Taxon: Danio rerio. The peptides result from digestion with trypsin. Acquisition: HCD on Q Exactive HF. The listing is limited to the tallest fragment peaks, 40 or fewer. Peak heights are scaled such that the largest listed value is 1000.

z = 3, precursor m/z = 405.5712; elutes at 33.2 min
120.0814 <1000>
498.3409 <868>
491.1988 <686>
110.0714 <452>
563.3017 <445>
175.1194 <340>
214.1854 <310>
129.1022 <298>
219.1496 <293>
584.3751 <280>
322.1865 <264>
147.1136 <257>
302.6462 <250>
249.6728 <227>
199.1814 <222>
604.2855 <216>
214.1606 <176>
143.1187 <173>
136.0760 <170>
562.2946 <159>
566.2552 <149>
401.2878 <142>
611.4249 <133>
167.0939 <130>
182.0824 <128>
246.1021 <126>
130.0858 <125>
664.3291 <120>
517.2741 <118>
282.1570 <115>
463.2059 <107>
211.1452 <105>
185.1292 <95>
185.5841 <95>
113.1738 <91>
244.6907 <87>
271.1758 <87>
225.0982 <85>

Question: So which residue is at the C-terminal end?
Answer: Arginine, i.e. R.

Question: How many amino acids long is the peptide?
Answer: 10 residues long.

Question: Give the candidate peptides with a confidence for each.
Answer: HSEHLLPIIR
Assignment confidence: very strong

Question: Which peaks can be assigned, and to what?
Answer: y4+ (498.3409) | b4+ (491.1988) | immonium H (110.0714) | y1+ (175.1194) | b5++ (302.6462) | y4++ (249.6728) | b5+ (604.2855) | y3+ (401.2878) | y5+ (611.4249) | b4++ (246.1021) | a4+ (463.2059) | y2-NH3+ (271.1758) | b2+ (225.0982)

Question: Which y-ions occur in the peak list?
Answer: y1, y3, y4 and y5.

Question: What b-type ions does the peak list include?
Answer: b2, b4 and b5.

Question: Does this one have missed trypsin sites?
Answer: The peptide contains none.

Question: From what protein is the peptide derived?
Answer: Uncharacterized protein isoform X1 (LOC101882795, A0AC58HXM7), residues 490 to 499.